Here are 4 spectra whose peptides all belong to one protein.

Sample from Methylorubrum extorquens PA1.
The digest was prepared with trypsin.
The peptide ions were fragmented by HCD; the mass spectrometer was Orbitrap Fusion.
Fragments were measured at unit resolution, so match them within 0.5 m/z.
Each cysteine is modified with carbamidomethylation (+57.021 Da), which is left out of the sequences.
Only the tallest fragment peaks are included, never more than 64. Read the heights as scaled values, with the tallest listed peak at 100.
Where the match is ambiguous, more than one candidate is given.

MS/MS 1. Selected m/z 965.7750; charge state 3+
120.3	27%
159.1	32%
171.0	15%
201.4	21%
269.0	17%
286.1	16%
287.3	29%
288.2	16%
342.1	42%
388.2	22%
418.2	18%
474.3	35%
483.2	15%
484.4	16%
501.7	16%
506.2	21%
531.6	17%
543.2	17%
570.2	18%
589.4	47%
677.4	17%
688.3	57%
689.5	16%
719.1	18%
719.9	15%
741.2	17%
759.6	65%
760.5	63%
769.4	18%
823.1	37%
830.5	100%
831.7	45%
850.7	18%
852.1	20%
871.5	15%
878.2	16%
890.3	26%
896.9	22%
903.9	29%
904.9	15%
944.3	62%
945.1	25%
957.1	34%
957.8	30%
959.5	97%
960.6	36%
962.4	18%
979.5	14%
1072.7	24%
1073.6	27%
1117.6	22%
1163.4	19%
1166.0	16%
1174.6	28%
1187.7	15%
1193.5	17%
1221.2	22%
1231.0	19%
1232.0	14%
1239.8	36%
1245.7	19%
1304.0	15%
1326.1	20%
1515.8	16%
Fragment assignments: y2 +LR at 288.2 | y3 +W at 474.3 | y4 +D at 589.4 | y5 +V at 688.3 | y6 +A at 759.6 | y7 +A at 830.5 | y8 +E at 959.5 | y9 +L at 1072.7 | y10 +D at 1187.7 | y15(2+) at 852.1 | y17(2+) +AL at 944.3 | y21(2+) at 1174.6 | y22(2+) +M at 1239.8 | b4 at 287.3 | b5 +M at 418.2 | b12 at 1193.5 | b14(2+) +NE at 719.1 | b15(2+) +T at 769.4 | y5 13C at 689.5 | y7 13C at 831.7 | y8 13C at 960.6
Assignment: TGAGMMDCKGALNETNGDLEAAVDWLR, secure

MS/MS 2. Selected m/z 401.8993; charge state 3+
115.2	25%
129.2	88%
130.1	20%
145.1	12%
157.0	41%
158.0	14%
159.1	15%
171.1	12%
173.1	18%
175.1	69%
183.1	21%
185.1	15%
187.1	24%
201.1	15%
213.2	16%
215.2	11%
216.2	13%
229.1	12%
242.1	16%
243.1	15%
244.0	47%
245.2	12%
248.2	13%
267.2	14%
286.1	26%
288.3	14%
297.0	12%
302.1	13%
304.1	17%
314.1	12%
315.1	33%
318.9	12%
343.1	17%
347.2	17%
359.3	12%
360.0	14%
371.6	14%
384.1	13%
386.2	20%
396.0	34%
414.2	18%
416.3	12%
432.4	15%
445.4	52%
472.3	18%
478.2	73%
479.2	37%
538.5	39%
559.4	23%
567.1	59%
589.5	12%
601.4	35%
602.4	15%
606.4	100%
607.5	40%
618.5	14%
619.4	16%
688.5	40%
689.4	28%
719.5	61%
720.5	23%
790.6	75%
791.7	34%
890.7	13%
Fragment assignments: y1 +R at 175.1 | y4 +GFV at 478.2 | y5 +K at 606.4 | y6 +I at 719.5 | y7 +A at 790.6 | y8(2+) +V at 445.4 | y10(2+) +GE at 538.5 | y11(2+) +G at 567.1 | b2 +AG at 129.2 | b4 +GE at 315.1 | b5 +V at 414.2 | y1-H2O at 157.0 | y5 13C at 607.5 | y6 13C at 720.5 | y7 13C at 791.7
Assignment: AGGEVAIKGFVR, secure

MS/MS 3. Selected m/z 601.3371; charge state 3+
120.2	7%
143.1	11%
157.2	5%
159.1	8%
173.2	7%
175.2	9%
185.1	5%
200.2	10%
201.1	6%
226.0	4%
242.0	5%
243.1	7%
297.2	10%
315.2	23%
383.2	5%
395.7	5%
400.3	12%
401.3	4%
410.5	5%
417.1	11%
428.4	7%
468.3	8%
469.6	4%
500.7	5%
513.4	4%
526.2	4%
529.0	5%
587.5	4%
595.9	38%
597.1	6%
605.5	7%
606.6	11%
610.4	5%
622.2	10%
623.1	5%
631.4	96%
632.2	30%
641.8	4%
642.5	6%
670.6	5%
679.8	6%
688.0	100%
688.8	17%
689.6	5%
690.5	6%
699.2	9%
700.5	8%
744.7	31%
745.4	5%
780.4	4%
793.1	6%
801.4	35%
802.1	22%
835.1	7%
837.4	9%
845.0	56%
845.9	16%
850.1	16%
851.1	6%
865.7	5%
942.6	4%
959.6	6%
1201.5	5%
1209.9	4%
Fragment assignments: y1 +R at 175.2 | y10(2+) at 595.9 | y11(2+) +A at 631.4 | y12(2+) +I at 688.0 | y13(2+) +L at 744.7 | y14(2+) +N at 801.4 | y15(2+) +S at 845.0 | b3 +LSN at 315.2 | b4 +L at 428.4 | b3-H2O at 297.2 | a2 at 173.2 | a4 at 400.3
Assignment: LSNLIATIGENMTLRR, secure

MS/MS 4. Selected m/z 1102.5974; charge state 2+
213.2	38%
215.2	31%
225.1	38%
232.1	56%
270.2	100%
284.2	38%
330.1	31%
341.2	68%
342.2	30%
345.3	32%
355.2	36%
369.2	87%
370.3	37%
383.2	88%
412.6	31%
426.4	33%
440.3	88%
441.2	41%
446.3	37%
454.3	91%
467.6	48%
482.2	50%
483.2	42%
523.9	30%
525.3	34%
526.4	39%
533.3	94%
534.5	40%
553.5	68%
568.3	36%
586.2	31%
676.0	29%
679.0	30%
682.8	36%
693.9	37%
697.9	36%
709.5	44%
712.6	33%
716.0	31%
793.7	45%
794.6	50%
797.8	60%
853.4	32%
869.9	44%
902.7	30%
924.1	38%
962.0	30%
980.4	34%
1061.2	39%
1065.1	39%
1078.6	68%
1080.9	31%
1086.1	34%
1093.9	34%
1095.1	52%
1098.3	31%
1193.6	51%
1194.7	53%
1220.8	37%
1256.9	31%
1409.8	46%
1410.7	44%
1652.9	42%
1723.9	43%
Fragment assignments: y2 +GR at 232.1 | y3 +L at 345.3 | y4 +T at 446.3 | y5 +S at 533.3 | y7 +FL at 793.7 | y11 at 1193.6 | y13 +SE at 1409.8 | b3 +IGV at 270.2 | b4 +L at 383.2 | b5 +V at 482.2 | b6 +A at 553.5 | y17-H2O(2+) at 902.7 | p-H2O(2+) at 1093.9 | y13 13C at 1410.7
Assignment: IGVLVALESEGDVEFLSTLGR, secure

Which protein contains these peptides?
Elongation factor Ts (tsf, A9W4G4).

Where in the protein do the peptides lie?
TGAGMMDCKGALNETNGDLEAAVDWLR (16-42), LSNLIATIGENMTLRR (126-141), IGVLVALESEGDVEFLSTLGR (167-187), AGGEVAIKGFVR (271-282).

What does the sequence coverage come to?
The protein has 306 residues and they cover 76 of them (25%).